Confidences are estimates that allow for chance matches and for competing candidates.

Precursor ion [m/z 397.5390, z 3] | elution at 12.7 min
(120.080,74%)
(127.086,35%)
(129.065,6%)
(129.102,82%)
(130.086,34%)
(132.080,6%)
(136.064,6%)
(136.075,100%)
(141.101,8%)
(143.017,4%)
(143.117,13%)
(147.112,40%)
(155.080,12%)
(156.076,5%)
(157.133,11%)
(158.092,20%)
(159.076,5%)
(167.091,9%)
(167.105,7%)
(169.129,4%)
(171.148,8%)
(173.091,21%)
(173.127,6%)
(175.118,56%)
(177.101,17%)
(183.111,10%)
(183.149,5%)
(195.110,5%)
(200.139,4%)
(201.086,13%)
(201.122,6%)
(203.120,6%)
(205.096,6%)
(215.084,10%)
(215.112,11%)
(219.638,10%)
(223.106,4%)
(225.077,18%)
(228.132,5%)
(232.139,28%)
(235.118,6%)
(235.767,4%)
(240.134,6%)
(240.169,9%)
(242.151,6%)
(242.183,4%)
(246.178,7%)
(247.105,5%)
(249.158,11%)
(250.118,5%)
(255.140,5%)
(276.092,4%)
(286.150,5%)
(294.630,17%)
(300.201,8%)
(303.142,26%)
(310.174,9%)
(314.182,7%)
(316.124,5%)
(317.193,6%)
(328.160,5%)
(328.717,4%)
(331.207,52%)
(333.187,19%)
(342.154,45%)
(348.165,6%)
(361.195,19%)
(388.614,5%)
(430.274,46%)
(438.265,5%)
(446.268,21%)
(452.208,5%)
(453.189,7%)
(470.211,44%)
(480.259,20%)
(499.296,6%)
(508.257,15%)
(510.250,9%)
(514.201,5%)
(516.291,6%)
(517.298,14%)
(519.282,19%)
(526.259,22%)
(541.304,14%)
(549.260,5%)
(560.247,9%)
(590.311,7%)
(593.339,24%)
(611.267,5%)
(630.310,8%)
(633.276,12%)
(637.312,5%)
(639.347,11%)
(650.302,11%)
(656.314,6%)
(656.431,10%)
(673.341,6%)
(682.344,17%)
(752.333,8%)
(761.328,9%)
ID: (cam)-FHQYQVVGR, probability 45% / FH(cam)QYQVVGR, probability 45%
Neutral mass: 1189.595 Da
Assignments, assuming the first: 120.08 imm. F, 136.08 imm. Y, 158.09 y1-NH3, 175.12 y1, 177.10 a1, 205.10 b1, 215.11 y2-NH3, 232.14 y2, 314.18 y3-NH3, 331.21 y3, 342.15 b2, 430.27 y4, 453.19 b3-NH3, 470.21 b3, 541.30 y5-NH3, 633.28 b4, 761.33 b5

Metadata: The sample was prepared from Arabidopsis thaliana. Digestion of the proteins employed trypsin. Instrument: LTQ (fragmentation by HCD).